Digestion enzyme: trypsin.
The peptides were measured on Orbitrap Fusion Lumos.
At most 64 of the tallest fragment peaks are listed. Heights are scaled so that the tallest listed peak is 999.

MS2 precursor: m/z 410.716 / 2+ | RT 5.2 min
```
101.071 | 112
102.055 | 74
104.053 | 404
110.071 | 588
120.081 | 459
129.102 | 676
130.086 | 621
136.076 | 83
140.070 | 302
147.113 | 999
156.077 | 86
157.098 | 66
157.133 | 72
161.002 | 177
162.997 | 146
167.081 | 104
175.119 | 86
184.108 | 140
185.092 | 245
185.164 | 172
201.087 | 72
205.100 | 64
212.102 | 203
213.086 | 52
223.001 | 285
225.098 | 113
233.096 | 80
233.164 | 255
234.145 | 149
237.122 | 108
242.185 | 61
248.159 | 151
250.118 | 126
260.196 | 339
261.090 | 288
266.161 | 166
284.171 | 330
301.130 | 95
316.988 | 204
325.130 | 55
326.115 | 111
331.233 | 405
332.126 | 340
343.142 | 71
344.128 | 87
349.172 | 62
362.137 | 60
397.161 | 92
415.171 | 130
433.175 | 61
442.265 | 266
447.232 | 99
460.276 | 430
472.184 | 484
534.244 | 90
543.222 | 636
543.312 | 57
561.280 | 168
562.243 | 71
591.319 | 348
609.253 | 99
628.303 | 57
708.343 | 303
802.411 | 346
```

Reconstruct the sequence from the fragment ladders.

Precursor at m/z 410.716 and 2+, hence neutral mass 819.417 Da.

Reading the y ions from the C-terminus, with water plus a proton (19.018) as the start:
y1 147.113: +128.095 = K
y2 260.196: +113.083 = L/I
y3 331.233: +71.037 = A
y4 460.276: +129.043 = E
y5 591.319: +131.043 = M
MH+ - last y ion: 229.11 = a gap that fits Q + T (order open)

Reading, N- to C-terminus: {229.11}MEALK (unresolved stretches are given as masses). L is written for L/I.

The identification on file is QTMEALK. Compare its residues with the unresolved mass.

The gap of 229.11 is QT, calculated 229.106.
Whole peptide: calculated 819.416 Da, measured 819.417.

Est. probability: 99%
Labelled peaks: 147.113 y1; 260.196 y2; 331.233 y3; 460.276 y4; 591.319 y5; 129.102 y1-H2O; 130.086 y1-NH3; 242.185 y2-H2O; 442.265 y4-H2O; 212.102 b2-H2O; 213.086 b2-NH3; 343.142 b3-H2O; 344.128 b3-NH3; 472.184 b4-H2O; 543.222 b5-H2O; 101.071 a1; 332.126 int MEA; 362.137 int TME; 433.175 int TMEA; 102.055 immonium E; 104.053 immonium M